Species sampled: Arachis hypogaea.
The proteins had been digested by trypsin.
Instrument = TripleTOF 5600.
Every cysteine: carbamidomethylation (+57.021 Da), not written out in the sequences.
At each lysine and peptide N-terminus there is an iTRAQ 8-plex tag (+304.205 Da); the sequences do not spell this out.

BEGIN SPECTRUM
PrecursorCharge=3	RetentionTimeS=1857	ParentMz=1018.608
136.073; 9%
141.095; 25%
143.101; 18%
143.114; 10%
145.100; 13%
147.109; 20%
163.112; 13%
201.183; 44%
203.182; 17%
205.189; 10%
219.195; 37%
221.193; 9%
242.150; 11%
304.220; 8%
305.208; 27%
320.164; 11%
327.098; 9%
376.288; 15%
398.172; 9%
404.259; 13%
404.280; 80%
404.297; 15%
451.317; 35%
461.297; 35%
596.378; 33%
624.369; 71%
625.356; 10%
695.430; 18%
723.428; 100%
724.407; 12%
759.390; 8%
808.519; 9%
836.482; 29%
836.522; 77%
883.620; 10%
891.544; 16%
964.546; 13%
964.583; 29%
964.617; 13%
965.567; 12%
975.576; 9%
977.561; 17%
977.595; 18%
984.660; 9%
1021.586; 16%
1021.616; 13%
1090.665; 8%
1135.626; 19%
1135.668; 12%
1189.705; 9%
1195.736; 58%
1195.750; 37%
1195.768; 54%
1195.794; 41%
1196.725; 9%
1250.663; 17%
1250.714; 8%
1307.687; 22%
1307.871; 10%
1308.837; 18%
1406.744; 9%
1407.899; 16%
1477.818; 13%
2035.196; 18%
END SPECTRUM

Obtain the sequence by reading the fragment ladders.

A neutral mass of 3052.802 Da follows from the precursor at m/z 1018.608 with charge 3+.

y series read C-terminus first; origin at water plus a proton (19.018):
y1 451.317: +432.299 = K(+304.21)
y2 883.620: +432.303 = K(+304.21)
y3 984.660: +101.040 = T
y5 1195.768: +211.108 = a gap that fits N + P (order open)
y6 1308.837: +113.069 = L/I
y7 1407.899: +99.062 = V
Last y ion to MH+: 1645.91 = a stretch of undetermined residues

b series, read from the N-terminus, beginning at a proton (1.007):
b1 404.280: +403.273 = V with the terminal +304.21
b2 461.297: +57.017 = G
b3 624.369: +163.072 = Y
b4 723.428: +99.059 = V
b5 836.522: +113.094 = L/I
b6 964.583: +128.061 = Q
b7 1021.586: +57.003 = G
b8 1135.626: +114.040 = N

The complement of y 1407.899 lies 511.29 from b 1135.626: a stretch of undetermined residues

So far the sequence reads VGYVLQGN(511.29 Da)VL(211.108 Da)TKK, with masses in place of the unread parts. L = Leu or Ile.

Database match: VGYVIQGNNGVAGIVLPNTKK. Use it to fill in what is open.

The gap of 511.29 is NGVAGI, calculated 511.275.
The gap of 211.108 is PN, calculated 211.096.
The peptide's calculated mass is 3052.817 Da.

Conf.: very high, 99%
What each peak is: 723.428 [b4]; 404.280 [b1]; 836.522 [b5]; 624.369 [b3]; 1195.768 [y5]; 461.297 [b2]; 451.317 [y1]; 596.378 [a3]; 964.583 [b6]; 1135.626 [b8]; 1308.837 [y6]; 1021.586 [b7]; 1407.899 [y7]; 376.288 [a1]; 242.150 [int IQ]; 883.620 [y2]; 808.519 [a5]; 136.073 [immonium Y]; 984.660 [y3]